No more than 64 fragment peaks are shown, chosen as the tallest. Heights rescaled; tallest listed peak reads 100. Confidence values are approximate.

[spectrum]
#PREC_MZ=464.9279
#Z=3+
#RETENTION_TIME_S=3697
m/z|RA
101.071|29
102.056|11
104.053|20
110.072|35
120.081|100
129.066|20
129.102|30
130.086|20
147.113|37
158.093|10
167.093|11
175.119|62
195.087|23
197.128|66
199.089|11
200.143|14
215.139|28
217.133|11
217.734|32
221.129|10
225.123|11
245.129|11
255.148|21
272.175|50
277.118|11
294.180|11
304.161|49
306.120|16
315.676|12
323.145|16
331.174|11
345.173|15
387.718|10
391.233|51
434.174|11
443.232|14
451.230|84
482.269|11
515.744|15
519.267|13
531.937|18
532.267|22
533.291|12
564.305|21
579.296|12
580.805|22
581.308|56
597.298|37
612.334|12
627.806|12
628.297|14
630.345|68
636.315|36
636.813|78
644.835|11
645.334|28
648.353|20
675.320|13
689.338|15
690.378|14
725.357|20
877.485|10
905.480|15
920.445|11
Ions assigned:
147.11  y1 +K
294.18  y2 +F
391.23  y3 +P
648.35  y11++
689.34  b6
345.17  b6++
129.10  y1-H2O
130.09  y1-NH3
443.23  b8-H2O++
120.08  immonium F
Candidate peptides:
#1 PSYRNAITVPFK: favoured

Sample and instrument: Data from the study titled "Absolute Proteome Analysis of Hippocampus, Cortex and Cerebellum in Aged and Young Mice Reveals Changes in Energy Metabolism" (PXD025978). Sample: Mus musculus. Experimental condition: strain: C57BL/10J; extract: SDS lysate, MED FASP LysC and trypsin digest. Proteins were subjected to digestion with trypsin. Acquisition details: instrument Q Exactive HF, fragmentation HCD.